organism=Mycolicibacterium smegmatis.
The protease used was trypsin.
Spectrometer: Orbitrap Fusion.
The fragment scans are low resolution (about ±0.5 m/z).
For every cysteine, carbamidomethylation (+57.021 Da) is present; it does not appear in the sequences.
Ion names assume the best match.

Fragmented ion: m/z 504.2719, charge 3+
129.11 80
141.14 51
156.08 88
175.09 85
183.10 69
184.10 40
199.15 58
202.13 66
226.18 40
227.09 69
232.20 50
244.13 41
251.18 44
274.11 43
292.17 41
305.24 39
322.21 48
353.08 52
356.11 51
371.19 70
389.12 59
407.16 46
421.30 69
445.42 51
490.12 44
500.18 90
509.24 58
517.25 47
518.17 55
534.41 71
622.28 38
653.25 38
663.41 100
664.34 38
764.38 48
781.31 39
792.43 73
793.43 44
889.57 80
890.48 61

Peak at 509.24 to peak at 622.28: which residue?
Peak-to-peak difference 113.04; matches leucine or isoleucine (L/I), residue mass 113.08.

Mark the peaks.
175.09 (y1); 322.21 (y2); 421.30 (y3); 445.42 (y7 2+); 509.24 (b4); 534.41 (y4); 622.28 (b5); 663.41 (y5); 664.34 (y5 isotope); 792.43 (y6); 793.43 (y6 isotope); 889.57 (y7)

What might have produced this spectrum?
NKEHLPEELVFR
Reliability: 99%

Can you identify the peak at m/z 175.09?
It is y1 at m/z 175.09: the last residue (R), charge 1+.